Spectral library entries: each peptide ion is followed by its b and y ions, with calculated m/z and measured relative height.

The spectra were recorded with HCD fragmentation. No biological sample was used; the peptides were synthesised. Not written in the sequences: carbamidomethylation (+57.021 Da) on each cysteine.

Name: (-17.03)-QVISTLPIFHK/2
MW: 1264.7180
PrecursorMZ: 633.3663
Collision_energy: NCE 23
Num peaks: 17
147.113 6 y1+
284.172 10 y2+
324.192 26 b3+
377.734 1 y6++
411.224 11 b4+
428.258 4 y7++
431.240 9 y3+
471.774 38 y8++
512.271 7 b5+
528.316 19 y9++
544.324 2 y4+
625.356 8 b6+
641.377 100 y5+
754.461 19 y6+
855.509 15 y7+
942.541 19 y8+
1119.620 3 b10+

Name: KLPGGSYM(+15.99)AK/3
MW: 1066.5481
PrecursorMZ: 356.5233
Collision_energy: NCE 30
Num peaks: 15
147.113 63 y1+
218.150 53 y2+
242.186 53 b2+
264.628 10 y4++
308.144 10 y5++
339.239 8 b3+
365.185 100 y3+
396.261 20 b4+
413.692 5 y8++
453.282 20 b5+
528.249 68 y4+
540.314 10 b6+
615.281 23 y5+
672.302 5 y6+
729.324 10 y7+

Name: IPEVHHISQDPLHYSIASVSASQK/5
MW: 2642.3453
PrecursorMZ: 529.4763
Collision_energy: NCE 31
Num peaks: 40
147.113 11 y1+
211.144 9 b2+
217.124 1 y4++
260.640 10 y5++
275.171 5 y2+
310.174 3 y6++
340.187 2 b3+
357.190 6 b6++
362.203 32 y3+
413.732 3 b7++
433.241 24 y4+
445.751 3 y9++
457.248 2 b8++
501.928 5 b13+++
520.273 100 y5+
521.277 25 b9++
556.283 7 b14+++
576.314 8 b5+
578.791 9 b10++
585.293 32 b15+++
619.341 8 y6+
622.988 4 b16+++
627.317 4 b11++
639.328 1 y12++
644.334 1 y18+++
646.667 5 b17+++
675.678 2 b18+++
683.859 2 b12++
706.373 8 y7+
713.373 5 b6+
744.396 2 y14++
752.389 6 b13++
826.457 2 b7+
833.920 4 b14++
877.436 8 b15++
909.455 1 y17++
933.979 5 b16++
969.497 7 b17++
1013.013 2 b18++
1156.575 3 b10+

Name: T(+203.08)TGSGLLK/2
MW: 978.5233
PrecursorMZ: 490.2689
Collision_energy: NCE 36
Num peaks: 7
147.113 35 y1+
260.197 68 y2+
373.281 28 y3+
430.302 39 y4+
517.334 22 y5+
574.356 100 y6+
675.404 31 y7+

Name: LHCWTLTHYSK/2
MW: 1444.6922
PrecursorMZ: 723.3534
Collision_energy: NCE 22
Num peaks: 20
147.113 5 y1+
234.145 9 y2+
251.150 81 b2+
397.208 12 y3+
411.181 26 b3+
534.267 9 y4+
597.260 7 b4+
598.282 11 y9++
635.315 13 y5+
650.301 15 b10++
666.811 54 y10++
698.308 6 b5+
748.399 6 y6+
811.392 7 b6+
849.446 12 y7+
912.440 4 b7+
1035.526 27 y8+
1049.499 7 b8+
1195.556 100 y9+
1212.562 9 b9+

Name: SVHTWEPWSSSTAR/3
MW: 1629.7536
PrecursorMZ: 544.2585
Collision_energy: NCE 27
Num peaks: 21
175.119 2 y1+
246.156 1 y2+
304.654 2 y6++
306.150 2 b5++
324.167 6 b3+
347.204 6 y3+
370.672 4 b6++
419.198 18 b7++
425.214 8 b4+
434.236 18 y4+
446.220 31 y8++
512.238 8 b8++
521.268 42 y5+
555.754 5 b9++
608.300 100 y6+
611.294 10 b5+
740.336 47 b6+
794.379 16 y7+
837.389 17 b7+
891.432 8 y8+
1023.468 4 b8+

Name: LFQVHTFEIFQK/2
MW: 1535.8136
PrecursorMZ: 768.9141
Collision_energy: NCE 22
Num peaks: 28
147.113 28 y1+
261.160 26 b2+
275.171 32 y2+
389.218 100 b3+
422.240 49 y3+
488.287 38 b4+
501.756 3 b8++
525.274 11 y8++
535.324 30 y4+
558.298 5 b9++
574.809 9 y9++
625.346 41 b5+
631.832 5 b10++
638.838 79 y10++
664.366 14 y5+
695.861 8 b11++
712.372 36 y11++
726.393 24 b6+
811.435 28 y6+
873.462 8 b7+
912.483 52 y7+
1002.504 31 b8+
1049.542 95 y8+
1115.588 40 b9+
1148.610 39 y9+
1262.657 21 b10+
1276.668 10 y10+
1390.715 14 b11+

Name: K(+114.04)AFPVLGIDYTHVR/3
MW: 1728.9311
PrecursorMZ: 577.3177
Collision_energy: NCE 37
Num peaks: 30
175.119 26 y1+
206.127 4 y3++
256.651 5 y4++
274.187 10 y2+
279.655 2 b4++
314.182 13 b2+
338.182 6 y5++
395.696 5 y6++
411.246 22 y3+
452.238 2 y7++
461.251 66 b3+
480.749 5 y8++
512.294 37 y4+
537.291 5 y9++
558.303 18 b4+
586.825 1 y10++
635.351 5 y11++
657.372 58 b5+
675.357 67 y5+
708.885 2 y12++
744.404 7 y13++
770.456 7 b6+
790.384 100 y6+
827.477 41 b7+
903.468 16 y7+
960.490 84 y8+
1055.588 3 b9+
1073.574 42 y9+
1172.642 9 y10+
1269.695 4 y11+

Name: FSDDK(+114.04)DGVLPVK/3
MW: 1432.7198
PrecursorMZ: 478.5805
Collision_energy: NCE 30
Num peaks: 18
147.113 32 y1+
228.663 3 y4++
235.108 17 b2+
246.181 8 y2+
343.234 100 y3+
350.135 3 b3+
411.667 4 b6++
456.318 53 y4+
465.162 6 b4+
485.290 4 y8++
542.803 4 y9++
555.386 8 y5+
612.408 33 y6+
643.833 8 y11++
707.299 3 b5+
727.435 28 y7+
879.348 5 b7+
978.416 10 b8+